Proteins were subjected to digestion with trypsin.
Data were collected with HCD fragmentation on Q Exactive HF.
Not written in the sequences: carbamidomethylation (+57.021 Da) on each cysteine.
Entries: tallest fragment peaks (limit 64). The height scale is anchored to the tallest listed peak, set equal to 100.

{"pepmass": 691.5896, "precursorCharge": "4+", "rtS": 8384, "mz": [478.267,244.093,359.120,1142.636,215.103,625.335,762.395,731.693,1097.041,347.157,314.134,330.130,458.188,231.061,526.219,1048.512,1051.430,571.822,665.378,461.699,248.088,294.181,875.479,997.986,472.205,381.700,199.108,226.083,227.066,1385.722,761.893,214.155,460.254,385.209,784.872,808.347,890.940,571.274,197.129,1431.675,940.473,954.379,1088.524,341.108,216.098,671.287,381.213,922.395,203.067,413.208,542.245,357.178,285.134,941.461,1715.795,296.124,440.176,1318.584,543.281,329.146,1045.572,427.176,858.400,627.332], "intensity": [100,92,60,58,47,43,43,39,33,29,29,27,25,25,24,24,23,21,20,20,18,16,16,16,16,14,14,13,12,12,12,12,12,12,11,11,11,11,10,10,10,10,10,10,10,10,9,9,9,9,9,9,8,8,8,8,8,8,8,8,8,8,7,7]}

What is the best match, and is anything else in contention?
VDDQLPTDVEEHNEPGLLHFPSFK
P(correct): 99%
Alternatives: none in contention

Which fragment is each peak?
internal-PT (199.108), internal-DD-28 (203.067), b2 (215.103), internal-DQ-28 (216.098), internal-DD (231.061), internal-DQ (244.093), internal-HF (285.134), y2 (294.181), internal-PTD-18 (296.124), internal-PTD (314.134), b3 (330.130), internal-DQL (357.178), internal-DDQ (359.120), y3 (381.213), y6(2+) (381.700), b4-18 (440.176), b4 (458.188), y4-18 (460.254), internal-DDQL (472.205), y4 (478.267), internal-PTDVE (542.245), a5 (543.281), b5 (571.274), y10(2+) (571.822), y5 (625.335), internal-PGLLHF (665.378), internal-PTDVEE (671.287), y19(3+) (731.693), y13(2+) (761.893), y6 (762.395), y7 (875.479), y15(2+) (890.940), y16(2+) (940.473), y17(2+) (997.986), y18(2+) (1048.512), y19-17(2+) (1088.524), y19(2+) (1097.041), y10 (1142.636), y12 (1385.722)

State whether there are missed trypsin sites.
There are none.

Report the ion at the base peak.
Ion y4 is the peak at m/z 478.267: the last 4 residues (PSFK), charge 1+.

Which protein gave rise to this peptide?
Basement membrane proteoglycan (unc-52, Q06561, Caenorhabditis elegans), residues 2115 to 2138.